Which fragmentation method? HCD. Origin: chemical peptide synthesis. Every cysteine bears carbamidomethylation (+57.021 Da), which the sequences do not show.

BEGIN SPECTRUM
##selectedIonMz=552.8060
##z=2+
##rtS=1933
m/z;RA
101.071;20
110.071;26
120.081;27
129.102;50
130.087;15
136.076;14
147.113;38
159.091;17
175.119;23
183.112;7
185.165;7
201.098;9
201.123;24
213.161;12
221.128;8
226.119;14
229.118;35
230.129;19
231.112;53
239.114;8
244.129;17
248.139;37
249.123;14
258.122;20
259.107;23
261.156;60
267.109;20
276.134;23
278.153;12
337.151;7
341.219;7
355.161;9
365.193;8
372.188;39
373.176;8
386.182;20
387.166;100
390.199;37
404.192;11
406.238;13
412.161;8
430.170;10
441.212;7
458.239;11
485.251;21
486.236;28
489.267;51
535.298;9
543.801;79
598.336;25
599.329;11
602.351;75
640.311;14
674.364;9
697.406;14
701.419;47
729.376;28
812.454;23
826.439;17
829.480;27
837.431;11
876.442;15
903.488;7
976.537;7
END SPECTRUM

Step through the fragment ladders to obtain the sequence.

With m/z 552.8060 and charge 2+, the precursor has a neutral mass of 1103.597 Da.

y ions, from the C-terminus, starting at water plus a proton (19.018):
y1 147.113: +128.095 = K
y2 261.156: +114.043 = N
y3 390.199: +129.043 = E
y4 489.267: +99.068 = V
y5 602.351: +113.084 = L/I
y6 701.419: +99.068 = V
y7 829.480: +128.061 = Q
Intact peptide (MH+) less the final y ion: 275.12 = perhaps F + Q, or K + M(+15.99) (order unknown)

Reading the b ions from the N-terminus, with a proton (1.007) as the start:
b2 276.134: +275.127 = perhaps F + Q, or K + M(+15.99) (order unknown)
b3 404.192: +128.058 = Q

Sequence with mass gaps: {275.127}QVLVENK. I and L are not distinguished.

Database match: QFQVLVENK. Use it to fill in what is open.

- QF: calculated 275.127, observed 275.127
Calculated mass 1103.598 Da; observed 1103.597 Da.

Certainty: 99%
Matched peaks: a1 101.071, imm F 120.081, y1-H2O 129.102, y1-NH3 130.087, y1 147.113, internal VL-CO 185.165, internal VE-CO 201.123, internal VL 213.161, internal VE 229.118, y2-NH3 244.129, a2 248.139, b2-H2O 258.122, b2-NH3 259.107, y2 261.156, b2 276.134, internal QVL 341.219, y3-H2O 372.188, b3-H2O 386.182, b3-NH3 387.166, y3 390.199, b3 404.192, y7-H2O++ 406.238, b4-H2O 485.251, b4-NH3 486.236, y4 489.267, precursor-H2O++ 543.801, b5-H2O 598.336, y5 602.351, b6-H2O 697.406, y6 701.419, y7-NH3 812.454, b7-H2O 826.439, y7 829.480